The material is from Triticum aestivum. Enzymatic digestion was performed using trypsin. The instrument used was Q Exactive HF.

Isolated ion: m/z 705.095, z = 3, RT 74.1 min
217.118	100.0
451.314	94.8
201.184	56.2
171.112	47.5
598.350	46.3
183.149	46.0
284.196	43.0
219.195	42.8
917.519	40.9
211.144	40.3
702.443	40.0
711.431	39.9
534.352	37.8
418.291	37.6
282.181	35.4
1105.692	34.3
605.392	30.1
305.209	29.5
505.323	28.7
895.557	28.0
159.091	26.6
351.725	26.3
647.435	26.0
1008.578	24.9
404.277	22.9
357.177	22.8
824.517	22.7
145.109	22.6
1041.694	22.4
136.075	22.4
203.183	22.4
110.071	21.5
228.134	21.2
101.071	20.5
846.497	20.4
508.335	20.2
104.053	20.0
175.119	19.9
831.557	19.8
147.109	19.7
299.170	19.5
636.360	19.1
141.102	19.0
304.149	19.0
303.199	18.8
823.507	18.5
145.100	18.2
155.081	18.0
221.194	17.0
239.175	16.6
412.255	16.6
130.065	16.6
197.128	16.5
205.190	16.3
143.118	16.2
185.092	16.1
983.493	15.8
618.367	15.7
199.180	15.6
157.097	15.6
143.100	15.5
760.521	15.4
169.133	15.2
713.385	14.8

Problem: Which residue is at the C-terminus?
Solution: Lysine, K.

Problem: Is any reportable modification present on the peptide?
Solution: Yes, as follows: oxidation on M18 and an iTRAQ 8-plex tag on K19.

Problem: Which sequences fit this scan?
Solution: VAILGAAGGIGQPLALLM[+15.9949]K[+304.2054], confident

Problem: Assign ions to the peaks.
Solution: 451.314 -> y1, 598.350 -> y2, 711.431 -> y3, 824.517 -> y4, 895.557 -> y5, 1105.692 -> y7, 702.443 -> y10²⁺, 171.112 -> b2, 284.196 -> b3, 823.507 -> b10, 1008.578 -> b12, 534.352 -> y2-CH4SO, 647.435 -> y3-CH4SO, 760.521 -> y4-CH4SO, 831.557 -> y5-CH4SO, 1041.694 -> y7-CH4SO, 143.118 -> a2, 228.134 -> int. GGI, 282.181 -> int. PLA, 299.170 -> int. IGQ, 101.071 -> imm. Q, 104.053 -> imm. M

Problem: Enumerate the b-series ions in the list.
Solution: b2, b3, b10 and b12.

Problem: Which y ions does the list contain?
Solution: y1, y2, y3, y4, y5, y7 and y10.

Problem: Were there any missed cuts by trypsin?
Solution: The peptide contains none.

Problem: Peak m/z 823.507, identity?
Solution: That's b10 at m/z 823.507, in other words the first 10 residues (VAILGAAGGI), charge 1+.